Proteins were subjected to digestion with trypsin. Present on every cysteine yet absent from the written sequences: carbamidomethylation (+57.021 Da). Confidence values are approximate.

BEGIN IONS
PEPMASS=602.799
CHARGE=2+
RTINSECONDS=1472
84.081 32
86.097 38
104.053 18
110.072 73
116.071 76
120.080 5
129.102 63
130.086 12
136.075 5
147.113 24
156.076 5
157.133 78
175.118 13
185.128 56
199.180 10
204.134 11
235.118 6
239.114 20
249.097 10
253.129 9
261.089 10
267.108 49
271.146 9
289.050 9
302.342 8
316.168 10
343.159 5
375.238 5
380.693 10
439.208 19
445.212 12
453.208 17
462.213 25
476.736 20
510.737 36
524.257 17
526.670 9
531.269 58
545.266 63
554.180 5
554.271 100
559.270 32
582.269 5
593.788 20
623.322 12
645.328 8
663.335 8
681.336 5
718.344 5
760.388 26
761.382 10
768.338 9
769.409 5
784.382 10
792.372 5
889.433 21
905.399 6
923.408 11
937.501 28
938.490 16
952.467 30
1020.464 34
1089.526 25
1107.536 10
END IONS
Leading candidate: AIMEHVRDHP [99%]
Modified residues: none | Molecular formula: C51H81N17O15S | Monoisotopic mass: 1203.5819 Da | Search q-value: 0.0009 | Protein: Carboxypeptidase A2 (CPA2, P48052) | Location: 409-418 | Organism: Homo sapiens | Measured neutral mass: 1203.583 Da | Termini: one end was not made by the enzyme | Order taken from the database: A1-I2, R7-D8
Peak assignments:
mz,ion
554.271,a5
157.133,a2
116.071,y1
110.072,H immonium
545.266,b9++
185.128,b2
267.108,int EH
86.097,L/I immonium
510.737,y8++
1020.464,y8
952.467,b8
760.388,y6
1089.526,b9
889.433,y7
476.736,b8++
239.114,int EH-CO
593.788,precursor-H2O++
104.053,M immonium
524.257,y4
623.322,y5
445.212,b4
249.097,int EH-H2O
261.089,int ME
380.693,y6++
316.168,b3
253.129,y2
663.335,b6-H2O
235.118,y2-H2O
582.269,b5
681.336,b6